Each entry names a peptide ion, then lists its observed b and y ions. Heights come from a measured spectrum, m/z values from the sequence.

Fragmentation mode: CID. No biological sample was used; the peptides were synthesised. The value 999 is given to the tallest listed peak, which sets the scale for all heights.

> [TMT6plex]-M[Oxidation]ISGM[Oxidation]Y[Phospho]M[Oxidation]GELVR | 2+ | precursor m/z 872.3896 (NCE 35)
274.187,90 [y2+]
377.206,739 [b1+]
387.271,519 [y3+]
490.290,939 [b2+]
516.314,110 [y4+]
555.722,30 [y8++]
573.336,220 [y5+]
577.322,529 [b3+]
584.232,10 [y9++]
634.343,80 [b4+]
684.290,30 [y11++]
720.371,110 [y6+]
781.379,170 [b5+]
963.401,190 [y7+]
1024.408,160 [b6+]
1110.436,90 [y8+]
1167.457,749 [y9+]
1171.444,100 [b7+]
1228.465,80 [b8+]
1254.489,999 [y10+]
1357.508,300 [b9+]
1367.573,529 [y11+]
1470.592,160 [b10+]
1569.660,579 [b11+]

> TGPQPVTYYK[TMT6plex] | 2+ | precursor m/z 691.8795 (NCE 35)
256.129,10 [b3+]
376.276,130 [y1+]
384.188,200 [b4+]
481.241,30 [b5+]
500.289,90 [y6++]
539.339,310 [y2+]
564.319,10 [y7++]
580.309,140 [b6+]
612.845,699 [y8++]
641.356,80 [y9++]
681.357,30 [b7+]
702.402,210 [y3+]
803.450,390 [y4+]
844.420,70 [b8+]
902.518,50 [y5+]
999.571,999 [y6+]
1007.483,40 [b9+]
1127.630,20 [y7+]

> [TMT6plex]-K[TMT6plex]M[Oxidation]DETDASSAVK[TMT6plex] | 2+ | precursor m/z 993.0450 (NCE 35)
376.276,280 [y1+]
475.344,120 [y2+]
546.381,80 [y3+]
587.428,160 [b1+]
597.807,20 [b6++]
633.413,110 [y4+]
676.842,30 [b8++]
720.445,120 [y5+]
734.464,30 [b2+]
755.877,70 [b10++]
791.482,999 [y6+]
805.411,80 [b11++]
849.490,340 [b3+]
906.509,150 [y7+]
978.533,40 [b4+]
1007.557,120 [y8+]
1079.581,20 [b5+]
1136.600,549 [y9+]
1194.608,480 [b6+]
1251.627,70 [y10+]
1265.645,30 [b7+]
1352.677,20 [b8+]
1398.662,40 [y11+]
1439.709,20 [b9+]
1510.746,40 [b10+]
1609.814,120 [b11+]

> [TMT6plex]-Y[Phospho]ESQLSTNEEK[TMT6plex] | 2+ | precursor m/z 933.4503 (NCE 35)
376.276,999 [y1+]
468.745,20 [y6++]
473.200,300 [b1+]
505.318,460 [y2+]
525.287,20 [y7++]
602.242,639 [b2+]
632.833,90 [y9++]
634.361,370 [y3+]
689.274,260 [b3+]
697.354,70 [y10++]
748.404,470 [y4+]
817.333,949 [b4+]
849.452,619 [y5+]
936.484,90 [y6+]
1017.449,160 [b6+]
1049.568,569 [y7+]
1118.497,60 [b7+]
1177.626,240 [y8+]
1232.540,230 [b8+]
1264.658,649 [y9+]
1361.582,320 [b9+]
1393.701,290 [y10+]
1490.625,539 [b10+]

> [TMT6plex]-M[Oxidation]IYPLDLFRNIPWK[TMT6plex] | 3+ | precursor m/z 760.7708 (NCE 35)
376.276,62 [y1+]
651.898,999 [y8++]
659.408,187 [y3+]
814.480,125 [y11++]
953.018,125 [b13++]
978.517,187 [b6+]

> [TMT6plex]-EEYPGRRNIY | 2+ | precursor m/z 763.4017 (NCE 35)
359.213,370 [b1+]
389.720,10 [y6++]
438.246,90 [y7++]
481.251,40 [b6++]
488.255,959 [b2+]
519.778,539 [y8++]
559.301,350 [b7++]
565.309,290 [y4+]
584.299,929 [y9++]
616.323,509 [b8++]
651.319,490 [b3+]
672.865,999 [b9++]
721.410,50 [y5+]
748.371,80 [b4+]
778.432,30 [y6+]
805.393,50 [b5+]
875.485,310 [y7+]
961.494,160 [b6+]
1038.548,779 [y8+]
1117.595,10 [b7+]
1167.591,180 [y9+]

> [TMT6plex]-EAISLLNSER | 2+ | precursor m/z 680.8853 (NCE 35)
304.162,40 [y2+]
359.213,599 [b1+]
391.194,120 [y3+]
409.722,20 [y7++]
430.250,649 [b2+]
505.237,140 [y4+]
543.334,649 [b3+]
618.321,190 [y5+]
630.366,470 [b4+]
731.405,170 [y6+]
743.450,679 [b5+]
818.437,869 [y7+]
856.534,749 [b6+]
931.521,519 [y8+]
970.577,420 [b7+]
1002.558,999 [y9+]
1057.609,150 [b8+]
1186.652,529 [b9+]

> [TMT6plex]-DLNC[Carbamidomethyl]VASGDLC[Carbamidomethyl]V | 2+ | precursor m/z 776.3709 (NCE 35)
278.117,270 [y2+]
345.197,40 [b1+]
391.201,110 [y3+]
458.281,30 [b2+]
506.228,50 [y4+]
563.249,120 [y5+]
572.324,190 [b3+]
650.281,529 [y6+]
721.319,579 [y7+]
732.355,200 [b4+]
820.387,70 [y8+]
831.423,689 [b5+]
902.460,999 [b6+]
980.418,90 [y9+]
989.492,330 [b7+]
1046.514,100 [b8+]
1094.460,40 [y10+]
1161.541,280 [b9+]
1274.625,619 [b10+]

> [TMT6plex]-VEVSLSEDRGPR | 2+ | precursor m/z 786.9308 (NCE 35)
272.172,30 [y2+]
329.239,250 [b1+]
458.281,230 [b2+]
485.294,679 [y4+]
557.350,110 [b3+]
558.294,70 [y10++]
600.321,130 [y5+]
622.838,50 [b9++]
644.382,100 [b4+]
651.349,40 [b10++]
699.875,180 [b11++]
729.364,80 [y6+]
757.466,589 [b5+]
816.396,30 [y7+]
844.498,90 [b6+]
929.480,20 [y8+]
973.540,140 [b7+]
1016.512,50 [y9+]
1088.567,999 [b8+]
1115.580,90 [y10+]
1244.668,70 [b9+]
1301.690,20 [b10+]
1398.743,60 [b11+]

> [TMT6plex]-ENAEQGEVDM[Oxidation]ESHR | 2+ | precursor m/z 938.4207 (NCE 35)
359.213,40 [b1+]
399.210,110 [y3+]
445.195,20 [y7++]
473.256,20 [b2+]
544.293,80 [b3+]
666.778,20 [y11++]
673.335,410 [b4+]
675.288,559 [y5+]
702.296,20 [y12++]
759.318,140 [y13++]
790.315,50 [y6+]
801.394,240 [b5+]
858.415,240 [b6+]
889.383,519 [y7+]
987.458,380 [b7+]
1018.426,10 [y8+]
1075.447,80 [y9+]
1086.526,110 [b8+]
1201.553,999 [b9+]
1203.506,30 [y10+]
1332.548,20 [y11+]
1403.586,80 [y12+]
1477.631,150 [b11+]
1517.629,160 [y13+]
1701.722,120 [b13+]

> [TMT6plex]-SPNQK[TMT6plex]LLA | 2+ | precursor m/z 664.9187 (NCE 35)
317.202,180 [b1+]
458.295,10 [y6++]
507.311,230 [b5++]
528.298,30 [b3+]
563.853,719 [b6++]
620.395,999 [b7++]
673.481,40 [y4+]
801.540,20 [y5+]
915.582,20 [y6+]
1012.635,340 [y7+]
1013.614,230 [b5+]